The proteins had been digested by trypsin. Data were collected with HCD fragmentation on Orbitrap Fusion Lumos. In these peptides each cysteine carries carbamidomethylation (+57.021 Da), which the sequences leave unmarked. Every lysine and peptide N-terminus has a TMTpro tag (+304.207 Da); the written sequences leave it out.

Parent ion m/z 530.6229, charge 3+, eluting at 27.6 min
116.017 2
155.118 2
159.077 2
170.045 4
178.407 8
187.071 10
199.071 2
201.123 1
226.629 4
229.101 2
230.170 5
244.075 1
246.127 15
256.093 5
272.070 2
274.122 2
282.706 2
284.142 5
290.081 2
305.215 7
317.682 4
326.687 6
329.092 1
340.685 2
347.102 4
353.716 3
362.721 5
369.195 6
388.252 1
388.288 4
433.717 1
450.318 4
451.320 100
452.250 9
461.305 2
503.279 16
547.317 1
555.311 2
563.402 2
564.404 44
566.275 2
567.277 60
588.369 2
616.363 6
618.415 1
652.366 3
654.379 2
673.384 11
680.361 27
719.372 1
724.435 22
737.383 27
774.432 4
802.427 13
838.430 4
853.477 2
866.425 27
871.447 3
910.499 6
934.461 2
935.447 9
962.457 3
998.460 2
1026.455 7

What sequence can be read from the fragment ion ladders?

For the precursor at m/z 530.6229 in charge state 3+, the neutral mass is 1588.847 Da.

Take water plus a proton (19.018) as the start and read the y series from the C-terminus:
y1 451.320: +432.302 = K(+304.21)
y2 564.404: +113.084 = L/I
y3 724.435: +160.031 = C(+57.02)
y4 853.477: +129.042 = E
y5 910.499: +57.022 = G
From the last y ion to the intact peptide (MH+): 679.36 = a stretch of undetermined residues

From the N-terminus, the b series, with one proton (1.007) as its origin:
b1 452.250: +451.243 = M(+15.99) with the terminal +304.21
b2 567.277: +115.027 = D
b3 680.361: +113.084 = L/I
b4 737.383: +57.022 = G
b5 866.425: +129.042 = E
b6 1026.455: +160.030 = C(+57.02)
The gap from the last b ion to the whole peptide (MH+, less water) is 545.39, which corresponds to perhaps K(+304.21) + L/I (order unknown)

For the matched peptide, M[Oxidation]DLGECLK, the calculated mass is 1588.845 Da. Note that the steps do not separate L from I.

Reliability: firm, 99%
Peak labels: y1 at 451.320 | y2 at 564.404 | y2++ at 282.706 | y3 at 724.435 | y3++ at 362.721 | y4 at 853.477 | y5 at 910.499 | b1 at 452.250 | b2 at 567.277 | b3 at 680.361 | b4 at 737.383 | b5 at 866.425 | b6 at 1026.455 | b2-CH4SO at 503.279 | b3-CH4SO at 616.363 | b4-CH4SO at 673.384 | b4-H2O at 719.372 | b5-CH4SO at 802.427 | b6-CH4SO at 962.457 | a3 at 652.366 | a5 at 838.430 | a6 at 998.460 | internal GE-CO at 159.077 | internal GE at 187.071 | internal CL-CO at 246.127 | internal EC-H2O at 272.070 | internal CL at 274.122 | internal EC at 290.081 | internal GEC-H2O at 329.092 | internal GEC at 347.102 | tag ion at 305.215